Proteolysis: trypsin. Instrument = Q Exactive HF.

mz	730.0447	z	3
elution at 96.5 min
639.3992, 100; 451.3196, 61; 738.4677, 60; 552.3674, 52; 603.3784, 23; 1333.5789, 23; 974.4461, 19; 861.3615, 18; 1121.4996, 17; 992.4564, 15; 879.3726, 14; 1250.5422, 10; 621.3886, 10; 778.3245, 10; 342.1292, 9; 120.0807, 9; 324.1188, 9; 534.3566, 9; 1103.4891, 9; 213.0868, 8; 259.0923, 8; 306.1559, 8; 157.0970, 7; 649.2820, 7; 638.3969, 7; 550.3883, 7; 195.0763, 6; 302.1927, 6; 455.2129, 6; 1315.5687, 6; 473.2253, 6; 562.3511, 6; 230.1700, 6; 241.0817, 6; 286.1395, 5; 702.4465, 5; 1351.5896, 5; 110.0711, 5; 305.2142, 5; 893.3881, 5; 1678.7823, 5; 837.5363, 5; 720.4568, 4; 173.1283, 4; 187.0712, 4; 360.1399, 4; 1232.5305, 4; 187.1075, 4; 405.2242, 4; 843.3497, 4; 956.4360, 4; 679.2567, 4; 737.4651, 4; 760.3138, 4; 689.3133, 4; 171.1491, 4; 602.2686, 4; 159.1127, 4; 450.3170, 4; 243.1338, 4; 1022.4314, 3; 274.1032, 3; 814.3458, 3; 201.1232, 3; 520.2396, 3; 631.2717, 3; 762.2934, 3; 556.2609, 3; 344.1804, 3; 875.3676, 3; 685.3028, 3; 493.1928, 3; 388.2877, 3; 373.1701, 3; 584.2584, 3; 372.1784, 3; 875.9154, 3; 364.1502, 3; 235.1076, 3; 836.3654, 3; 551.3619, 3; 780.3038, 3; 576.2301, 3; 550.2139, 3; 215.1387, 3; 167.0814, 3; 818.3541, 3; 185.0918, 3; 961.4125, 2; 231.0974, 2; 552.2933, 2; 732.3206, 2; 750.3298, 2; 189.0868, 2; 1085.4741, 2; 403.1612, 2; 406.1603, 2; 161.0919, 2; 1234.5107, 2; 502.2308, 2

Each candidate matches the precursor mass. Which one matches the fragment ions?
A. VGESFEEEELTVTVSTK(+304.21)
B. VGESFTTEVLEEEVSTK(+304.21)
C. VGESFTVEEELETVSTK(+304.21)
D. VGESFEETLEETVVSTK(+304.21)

The answer is D.

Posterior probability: 0.99
Peak labels:
m/z 120.0807: imm F
m/z 157.0970: b2
m/z 159.1127: int. VS-CO
m/z 161.0919: int. ST-CO
m/z 173.1283: int. TV-CO
m/z 187.0712: int. GE
m/z 187.1075: int. VS
m/z 189.0868: int. ST
m/z 201.1232: int. TV
m/z 213.0868: int. ET-H2O
m/z 215.1387: int. TL
m/z 231.0974: int. ET
m/z 235.1076: int. SF
m/z 241.0817: int. EE-H2O
m/z 243.1338: int. LE
m/z 259.0923: int. EE
m/z 274.1032: int. GES
m/z 286.1395: b3
m/z 305.2142: tag ion
m/z 342.1292: int. EET-H2O
m/z 344.1804: int. ETL
m/z 360.1399: int. EET
m/z 364.1502: int. ESF
m/z 372.1784: int. LEE
m/z 373.1701: b4
m/z 406.1603: int. FEE
m/z 451.3196: y1
m/z 473.2253: int. EETL
m/z 493.1928: int. ESFE
m/z 502.2308: b5-H2O
m/z 520.2396: b5
m/z 534.3566: y2-H2O
m/z 552.3674: y2
m/z 621.3886: y3-H2O
m/z 631.2717: b6-H2O
m/z 639.3992: y3
m/z 649.2820: b6
m/z 720.4568: y4-H2O
m/z 738.4677: y4
m/z 750.3298: a7
m/z 760.3138: b7-H2O
m/z 778.3245: b7
m/z 837.5363: y5
m/z 861.3615: b8-H2O
m/z 879.3726: b8
m/z 974.4461: b9-H2O
m/z 992.4564: b9
m/z 1103.4891: b10-H2O
m/z 1121.4996: b10
m/z 1232.5305: b11-H2O
m/z 1250.5422: b11
m/z 1333.5789: b12-H2O
m/z 1351.5896: b12